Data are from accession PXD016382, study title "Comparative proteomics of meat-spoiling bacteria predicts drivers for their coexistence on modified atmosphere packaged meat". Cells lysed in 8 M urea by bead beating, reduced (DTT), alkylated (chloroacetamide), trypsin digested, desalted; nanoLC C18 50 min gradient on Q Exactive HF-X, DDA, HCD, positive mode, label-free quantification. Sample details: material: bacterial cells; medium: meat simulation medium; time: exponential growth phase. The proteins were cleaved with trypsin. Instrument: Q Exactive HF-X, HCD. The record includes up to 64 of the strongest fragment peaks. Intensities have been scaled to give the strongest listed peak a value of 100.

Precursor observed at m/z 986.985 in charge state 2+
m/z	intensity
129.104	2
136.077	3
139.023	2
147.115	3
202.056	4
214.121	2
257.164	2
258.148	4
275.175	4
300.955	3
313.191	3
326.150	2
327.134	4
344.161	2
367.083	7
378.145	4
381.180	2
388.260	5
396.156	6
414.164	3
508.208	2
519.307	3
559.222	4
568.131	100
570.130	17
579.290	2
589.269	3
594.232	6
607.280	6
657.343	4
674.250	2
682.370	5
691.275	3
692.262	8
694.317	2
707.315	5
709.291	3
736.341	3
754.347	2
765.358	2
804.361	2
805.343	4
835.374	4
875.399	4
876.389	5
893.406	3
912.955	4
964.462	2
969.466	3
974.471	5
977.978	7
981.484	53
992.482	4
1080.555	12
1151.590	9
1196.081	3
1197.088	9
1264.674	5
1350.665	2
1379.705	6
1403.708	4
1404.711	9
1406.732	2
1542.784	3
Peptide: QGGTSYDLAVPSDYMIQK, probability 99%
Calculated monoisotopic mass: 1971.9248 Da; Bonds covered: 12 of 17
What each peak is:
- 129.104: y1-H2O
- 136.077: Y immonium
- 147.115: y1
- 257.164: y2-H2O
- 258.148: y2-NH3
- 275.175: y2
- 326.150: b4-H2O
- 327.134: b4-NH3
- 344.161: b4
- 388.260: y3
- 414.164: b5-NH3
- 519.307: y4
- 594.232: PSDYM internal
- 682.370: y5
- 691.275: b7-H2O
- 692.262: b7-NH3
- 707.315: PSDYMI internal
- 709.291: b7
- 804.361: b8-H2O
- 805.343: b8-NH3
- 875.399: b9-H2O
- 876.389: b9-NH3
- 893.406: b9
- 964.462: y8-NH3
- 974.471: b10-H2O
- 977.978: precursor-H2O 2+
- 981.484: y8
- 992.482: b10
- 1080.555: y9
- 1151.590: y10
- 1264.674: y11
- 1379.705: y12
- 1542.784: y13